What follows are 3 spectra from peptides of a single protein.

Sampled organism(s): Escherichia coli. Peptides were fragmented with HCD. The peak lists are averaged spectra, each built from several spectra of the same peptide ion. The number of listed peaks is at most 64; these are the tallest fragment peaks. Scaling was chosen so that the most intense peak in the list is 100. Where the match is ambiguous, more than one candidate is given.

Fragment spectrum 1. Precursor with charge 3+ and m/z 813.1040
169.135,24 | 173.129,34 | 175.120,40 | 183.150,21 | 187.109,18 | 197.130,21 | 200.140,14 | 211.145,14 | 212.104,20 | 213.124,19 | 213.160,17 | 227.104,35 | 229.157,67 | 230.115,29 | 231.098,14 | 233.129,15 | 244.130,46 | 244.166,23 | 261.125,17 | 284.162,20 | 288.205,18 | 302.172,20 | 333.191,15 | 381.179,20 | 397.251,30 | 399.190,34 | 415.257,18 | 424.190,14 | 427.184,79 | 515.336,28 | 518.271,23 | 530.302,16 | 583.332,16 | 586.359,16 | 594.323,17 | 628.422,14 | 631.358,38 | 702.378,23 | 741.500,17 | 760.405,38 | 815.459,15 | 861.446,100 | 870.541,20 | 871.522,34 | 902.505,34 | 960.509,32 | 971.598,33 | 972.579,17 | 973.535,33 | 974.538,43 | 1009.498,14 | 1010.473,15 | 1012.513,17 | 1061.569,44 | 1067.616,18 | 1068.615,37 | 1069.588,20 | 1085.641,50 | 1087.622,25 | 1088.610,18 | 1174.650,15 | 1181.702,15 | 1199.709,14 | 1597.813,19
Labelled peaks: a2 173.129, y1 175.120, int AGT-H2O 212.104, int AGT 230.115, b3-H2O 284.162, b3 302.172, y3 333.191, b4-H2O 397.251, b4 415.257, int PYY 424.190, y5 518.271, y6 631.358, y7 760.405, y8 861.446, y9 960.509, y10 1061.569, y11 1174.650, y14 1597.813
Leading candidate: SLTLINPTPYYLTVTELNAGTR (confident, 99%)

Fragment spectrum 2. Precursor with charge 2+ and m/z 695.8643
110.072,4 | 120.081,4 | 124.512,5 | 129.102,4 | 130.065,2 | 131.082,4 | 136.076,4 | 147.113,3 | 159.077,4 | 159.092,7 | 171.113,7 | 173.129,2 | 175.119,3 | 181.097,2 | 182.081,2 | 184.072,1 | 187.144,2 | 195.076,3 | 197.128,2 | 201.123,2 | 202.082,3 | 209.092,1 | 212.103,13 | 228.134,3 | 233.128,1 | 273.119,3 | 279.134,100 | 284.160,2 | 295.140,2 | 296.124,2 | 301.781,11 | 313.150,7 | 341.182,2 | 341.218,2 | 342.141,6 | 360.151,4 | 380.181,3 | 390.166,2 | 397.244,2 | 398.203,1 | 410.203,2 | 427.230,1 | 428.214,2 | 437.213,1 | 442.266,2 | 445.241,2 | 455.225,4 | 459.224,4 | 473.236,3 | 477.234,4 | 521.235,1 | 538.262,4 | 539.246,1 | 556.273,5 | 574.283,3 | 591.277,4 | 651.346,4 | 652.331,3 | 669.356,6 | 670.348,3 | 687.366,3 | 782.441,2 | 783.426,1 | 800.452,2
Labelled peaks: a2 131.082, imm. Y 136.076, b2 159.077, int SL-CO 173.129, y1 182.081, int NS-H2O 184.072, int SL 201.123, int NS 202.082, int NP 212.103, int IN 228.134, b3 273.119, y2 279.134, int NPT-H2O 295.140, int NPT 313.150, int LIN 341.218, b4-H2O 342.141, b4 360.151, y3 380.181, int NPTP 410.203, int TLIN 442.266, a5 445.241, b5-H2O 455.225, y4-H2O 459.224, b5 473.236, y4 477.234, b6-H2O 556.273, b6 574.283, y5 591.277, b7-H2O 669.356, b7 687.366, b8-H2O 782.441, b8-NH3 783.426, b8 800.452
Leading candidate: SANSLTLINPTPY (confident, 99%)

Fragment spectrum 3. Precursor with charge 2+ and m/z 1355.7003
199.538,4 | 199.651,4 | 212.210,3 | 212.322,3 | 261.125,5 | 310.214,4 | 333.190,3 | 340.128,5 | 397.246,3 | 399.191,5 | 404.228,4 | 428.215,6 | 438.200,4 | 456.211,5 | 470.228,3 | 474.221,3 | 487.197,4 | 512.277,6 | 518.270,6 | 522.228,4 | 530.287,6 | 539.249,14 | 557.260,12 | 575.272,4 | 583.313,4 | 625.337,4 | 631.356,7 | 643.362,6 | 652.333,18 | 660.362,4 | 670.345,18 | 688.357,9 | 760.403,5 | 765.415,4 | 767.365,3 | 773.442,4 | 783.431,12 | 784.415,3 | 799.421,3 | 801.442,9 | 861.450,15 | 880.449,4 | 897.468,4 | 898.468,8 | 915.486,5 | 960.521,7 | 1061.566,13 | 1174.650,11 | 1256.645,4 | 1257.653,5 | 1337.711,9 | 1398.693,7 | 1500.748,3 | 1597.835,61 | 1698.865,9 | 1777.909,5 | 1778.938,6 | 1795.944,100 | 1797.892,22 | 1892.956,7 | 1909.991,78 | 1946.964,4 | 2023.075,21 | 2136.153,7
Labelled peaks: int PY 261.125, y3 333.190, y4 404.228, int ELNA 428.215, b5-H2O 456.211, b5 474.221, y5 518.270, b6-H2O 557.260, b6 575.272, y6 631.356, y12-H2O(2+) 660.362, b7-H2O 670.345, b7 688.357, y7 760.403, a8 773.442, b8-H2O 783.431, b8-NH3 784.415, y14(2+) 799.421, b8 801.442, y8 861.450, b9-H2O 897.468, y16(2+) 898.468, b9 915.486, y9 960.521, y10 1061.566, y11 1174.650, y12 1337.711, y14 1597.835, y15 1698.865, y16-H2O 1777.909, y16-H2O 13C 1778.938, y16 1795.944, y17-NH3 1892.956, y17 1909.991, y18 2023.075, y19 2136.153
Leading candidate: SAN(deam)SLTLINPTPYYLTVTELNAGTR (confident, 99%)

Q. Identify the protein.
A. Chaperone protein FimC (fimC, P31697).

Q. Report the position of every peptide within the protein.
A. SANSLTLINPTPY (172-184), SANSLTLINPTPYYLTVTELNAGTR (172-196), SLTLINPTPYYLTVTELNAGTR (175-196).

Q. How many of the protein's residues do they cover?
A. 25 of 241 residues (10%).